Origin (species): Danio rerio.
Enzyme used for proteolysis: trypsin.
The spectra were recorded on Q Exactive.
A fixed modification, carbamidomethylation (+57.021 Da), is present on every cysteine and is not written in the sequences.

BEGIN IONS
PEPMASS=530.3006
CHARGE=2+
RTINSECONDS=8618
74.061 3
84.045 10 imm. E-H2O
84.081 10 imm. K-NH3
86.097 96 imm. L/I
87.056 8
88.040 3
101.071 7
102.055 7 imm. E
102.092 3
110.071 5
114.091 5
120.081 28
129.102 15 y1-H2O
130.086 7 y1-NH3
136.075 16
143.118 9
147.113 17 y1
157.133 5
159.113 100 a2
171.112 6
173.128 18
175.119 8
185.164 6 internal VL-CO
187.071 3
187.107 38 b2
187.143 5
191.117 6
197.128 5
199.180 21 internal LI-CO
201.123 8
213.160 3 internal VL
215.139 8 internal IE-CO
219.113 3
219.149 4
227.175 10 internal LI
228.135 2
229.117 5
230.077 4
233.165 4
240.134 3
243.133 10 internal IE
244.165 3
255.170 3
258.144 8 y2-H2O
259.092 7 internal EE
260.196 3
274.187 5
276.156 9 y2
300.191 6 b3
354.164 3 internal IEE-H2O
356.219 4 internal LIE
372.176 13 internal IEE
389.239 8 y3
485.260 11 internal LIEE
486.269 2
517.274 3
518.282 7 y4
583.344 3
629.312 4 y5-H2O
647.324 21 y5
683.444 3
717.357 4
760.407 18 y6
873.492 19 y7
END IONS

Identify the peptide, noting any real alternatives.
SVLIEEIEK
Probability correct: 99%
Other possibilities: n/a

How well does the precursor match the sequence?
The error is +0.7 ppm relative to the theoretical m/z of 530.3002.

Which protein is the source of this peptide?
Guanylate kinase (guk1b, A0AB32U008), residues 209 to 217.

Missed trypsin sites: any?
Count: 0.

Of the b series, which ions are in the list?
b2 and b3.